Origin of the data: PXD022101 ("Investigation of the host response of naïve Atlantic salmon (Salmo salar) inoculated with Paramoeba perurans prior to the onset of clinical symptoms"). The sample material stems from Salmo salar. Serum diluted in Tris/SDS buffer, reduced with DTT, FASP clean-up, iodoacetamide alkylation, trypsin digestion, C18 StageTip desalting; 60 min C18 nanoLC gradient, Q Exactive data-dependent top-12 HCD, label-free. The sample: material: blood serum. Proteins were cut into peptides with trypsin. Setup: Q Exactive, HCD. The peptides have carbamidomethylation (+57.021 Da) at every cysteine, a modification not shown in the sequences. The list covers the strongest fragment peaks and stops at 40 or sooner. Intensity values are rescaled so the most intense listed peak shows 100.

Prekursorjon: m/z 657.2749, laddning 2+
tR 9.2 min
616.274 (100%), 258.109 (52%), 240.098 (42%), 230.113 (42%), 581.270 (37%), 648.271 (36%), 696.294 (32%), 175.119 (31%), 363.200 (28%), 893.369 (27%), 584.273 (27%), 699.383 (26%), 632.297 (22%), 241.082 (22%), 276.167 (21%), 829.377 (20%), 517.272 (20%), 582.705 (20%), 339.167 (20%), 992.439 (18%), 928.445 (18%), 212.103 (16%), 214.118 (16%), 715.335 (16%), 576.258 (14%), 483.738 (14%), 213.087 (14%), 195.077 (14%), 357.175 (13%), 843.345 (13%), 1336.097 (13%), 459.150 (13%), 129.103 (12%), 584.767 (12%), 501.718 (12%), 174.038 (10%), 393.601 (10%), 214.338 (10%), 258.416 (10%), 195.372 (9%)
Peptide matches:
1. QEVNM[+15.9949]DAM[+15.9949]STR (confidence 99%)
Mods: oxidation on M5 and oxidation on M8; Formula: C49H84N16O22S2; Intensity explained: 50%; Cleavages seen: 8 of 10; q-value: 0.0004; Order not fixed by the main ion series: Q1-E2, A7-M8
Matched peaks: y1+ = 175.119, y2+ = 276.167, y3+ = 363.200, y5+ = 581.270, y6+ = 696.294, y7+ = 843.345, b2+ = 258.109, b3+ = 357.175, y5-CH4SO+ = 517.272, y6-CH4SO+ = 632.297, b2-H2O+ = 240.098, b2-NH3+ = 241.082, b3-H2O+ = 339.167, a2+ = 230.113, parent-H2O++ = 648.271, VN internal = 214.118